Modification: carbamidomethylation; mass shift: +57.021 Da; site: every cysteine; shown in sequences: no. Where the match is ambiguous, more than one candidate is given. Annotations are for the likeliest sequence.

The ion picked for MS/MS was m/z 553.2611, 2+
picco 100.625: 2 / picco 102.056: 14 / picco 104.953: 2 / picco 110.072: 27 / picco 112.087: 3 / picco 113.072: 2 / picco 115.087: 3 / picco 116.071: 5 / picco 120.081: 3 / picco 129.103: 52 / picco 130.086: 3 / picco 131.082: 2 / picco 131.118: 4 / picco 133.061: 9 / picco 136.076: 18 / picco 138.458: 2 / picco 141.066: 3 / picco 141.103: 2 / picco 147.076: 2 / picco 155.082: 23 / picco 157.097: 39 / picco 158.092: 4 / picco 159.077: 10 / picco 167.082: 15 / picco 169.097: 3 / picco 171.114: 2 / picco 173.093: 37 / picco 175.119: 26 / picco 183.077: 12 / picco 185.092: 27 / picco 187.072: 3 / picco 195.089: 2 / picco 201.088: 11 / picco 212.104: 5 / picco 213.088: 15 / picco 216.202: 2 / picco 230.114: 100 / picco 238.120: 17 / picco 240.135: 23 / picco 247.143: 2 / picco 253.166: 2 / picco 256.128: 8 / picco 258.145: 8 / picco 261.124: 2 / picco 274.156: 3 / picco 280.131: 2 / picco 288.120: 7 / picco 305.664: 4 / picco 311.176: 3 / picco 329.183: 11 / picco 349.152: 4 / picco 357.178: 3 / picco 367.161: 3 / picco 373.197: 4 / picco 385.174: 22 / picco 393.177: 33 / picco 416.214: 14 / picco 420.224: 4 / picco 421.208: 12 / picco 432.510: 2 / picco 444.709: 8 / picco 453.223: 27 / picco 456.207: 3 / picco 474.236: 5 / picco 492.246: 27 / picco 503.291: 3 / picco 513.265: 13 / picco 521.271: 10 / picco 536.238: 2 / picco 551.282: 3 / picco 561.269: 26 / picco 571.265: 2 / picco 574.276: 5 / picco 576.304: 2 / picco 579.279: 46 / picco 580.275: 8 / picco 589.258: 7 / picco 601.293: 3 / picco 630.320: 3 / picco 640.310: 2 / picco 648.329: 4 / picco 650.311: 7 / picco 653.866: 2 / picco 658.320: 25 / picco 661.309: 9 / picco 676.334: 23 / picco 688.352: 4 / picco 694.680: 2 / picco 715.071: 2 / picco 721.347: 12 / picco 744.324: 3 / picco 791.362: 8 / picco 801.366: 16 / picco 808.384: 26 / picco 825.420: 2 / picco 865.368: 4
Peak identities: {"y1 +N": 133.061, "y2 +P": 230.114, "y3 +Y": 393.177, "y4 +K": 521.271, "y5 +E": 650.311, "y6 +A": 721.347, "y7 +S": 808.384, "y8^2 +P": 453.223, "b2 +EA": 201.088, "b4 +PS": 385.174, "b5 +A": 456.207, "b7^2 +EK": 357.178, "y2-18": 212.104, "y2-17": 213.088, "y7-17": 791.362, "y8-17^2": 444.709, "b2-18": 183.077, "b3-18": 280.131, "b4-18": 367.161, "a1": 102.056, "a2": 173.093, "internal APS-18": 238.120, "internal APS": 256.128, "internal SAE": 288.120, "internal AEK": 329.183, "internal SAEK": 416.214, "internal EKY": 421.208, "internal AEKY": 492.246, "internal PSAEK": 513.265, "internal PSAEKY": 676.334, "Imm-Y": 136.076}
First choice: EAPSAEKYPN (secure, 99%)
Modifications: none
Precursor mass error: -1.0 ppm
Cleavages seen: 8 of 9
Source protein: Elongation factor 1-beta (NCU06035, Q7S4F0)
Protein positions: 43-52
Taxon: Neurospora crassa
Precursor neutral mass: 1104.508 Da
Peptide ends: one end was not made by the enzyme

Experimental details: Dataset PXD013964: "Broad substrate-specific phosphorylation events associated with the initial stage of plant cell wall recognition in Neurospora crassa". The sample analysed here came from Neurospora crassa. The peptides come from proteins digested with trypsin. Spectra were acquired on Q Exactive.